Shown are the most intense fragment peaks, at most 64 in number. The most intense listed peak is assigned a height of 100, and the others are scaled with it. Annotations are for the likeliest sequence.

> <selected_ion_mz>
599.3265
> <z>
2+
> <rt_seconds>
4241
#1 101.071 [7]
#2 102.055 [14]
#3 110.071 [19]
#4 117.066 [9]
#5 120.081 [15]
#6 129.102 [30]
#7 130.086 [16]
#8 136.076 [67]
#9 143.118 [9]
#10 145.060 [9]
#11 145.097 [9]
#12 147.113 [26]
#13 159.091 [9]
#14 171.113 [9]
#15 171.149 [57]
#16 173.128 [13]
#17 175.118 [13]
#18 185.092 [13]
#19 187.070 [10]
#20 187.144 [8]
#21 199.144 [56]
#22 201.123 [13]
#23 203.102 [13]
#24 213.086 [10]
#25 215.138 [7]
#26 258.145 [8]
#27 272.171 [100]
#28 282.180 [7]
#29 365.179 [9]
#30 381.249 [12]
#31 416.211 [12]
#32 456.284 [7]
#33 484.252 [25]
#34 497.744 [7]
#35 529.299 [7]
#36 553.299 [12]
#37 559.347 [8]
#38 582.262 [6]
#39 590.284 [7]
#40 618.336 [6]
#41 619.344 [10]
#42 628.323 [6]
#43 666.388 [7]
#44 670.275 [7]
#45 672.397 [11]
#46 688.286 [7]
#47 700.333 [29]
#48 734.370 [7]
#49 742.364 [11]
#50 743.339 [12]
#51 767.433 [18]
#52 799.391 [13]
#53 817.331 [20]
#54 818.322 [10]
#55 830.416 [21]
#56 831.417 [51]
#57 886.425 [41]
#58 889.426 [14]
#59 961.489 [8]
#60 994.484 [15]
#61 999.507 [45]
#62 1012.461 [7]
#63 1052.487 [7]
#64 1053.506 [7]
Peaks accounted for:
| m/z | ion |
|---|---|
| 272.171 | y2+ |
| 171.149 | a2+ |
| 199.144 | b2+ |
| 999.507 | y9+ |
| 886.425 | y8+ |
| 484.252 | y4+ |
| 799.391 | y7+ |
| 175.118 | y1+ |
| 381.249 | b4-H2O+ |
Candidates:
1) VVISVTDPDPR: firm
Error: -1.4 ppm; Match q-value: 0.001; Measured neutral mass: 1196.638 Da; Stretches of unproven order: V5-D7, P8-D9
Likely also present: ETDRADEPLTIYAATK (3+, m/z 598.64): y1+ 147.113, y5+ 553.299, b6+ 688.286, y7+ 767.433, b7+ 817.331

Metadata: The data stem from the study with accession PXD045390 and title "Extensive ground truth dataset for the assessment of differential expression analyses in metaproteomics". Digest: trypsin. Instrument: Orbitrap Exploris 480; fragmentation: HCD.